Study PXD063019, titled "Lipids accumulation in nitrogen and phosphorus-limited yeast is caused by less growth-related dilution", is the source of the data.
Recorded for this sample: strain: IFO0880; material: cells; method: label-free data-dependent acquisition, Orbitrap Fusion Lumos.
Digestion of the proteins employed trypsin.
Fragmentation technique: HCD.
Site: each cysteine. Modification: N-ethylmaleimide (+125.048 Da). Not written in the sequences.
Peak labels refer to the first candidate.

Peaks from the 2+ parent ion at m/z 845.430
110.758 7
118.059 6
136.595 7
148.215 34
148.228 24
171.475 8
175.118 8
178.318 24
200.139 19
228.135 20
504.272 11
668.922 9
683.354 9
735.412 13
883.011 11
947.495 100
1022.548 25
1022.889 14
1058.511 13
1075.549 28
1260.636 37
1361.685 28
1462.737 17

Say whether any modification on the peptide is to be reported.
No.

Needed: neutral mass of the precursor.
M = (m/z − 1.00728) × 2 = 1688.845 Da.

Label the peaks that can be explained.
  175.118 y1+
  200.139 a2+
  228.135 b2+
  735.412 y6+
  947.495 y8+
  1058.511 y9-NH3+
  1075.549 y9+
  1260.636 y11+
  1361.685 y12+
  1462.737 y13+

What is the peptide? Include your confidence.
  NLTTGQQPDNYILGR - 0.99

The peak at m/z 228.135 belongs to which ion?
The m/z 228.135 peak is b2+, meaning the first 2 residues (NL), charge 1+.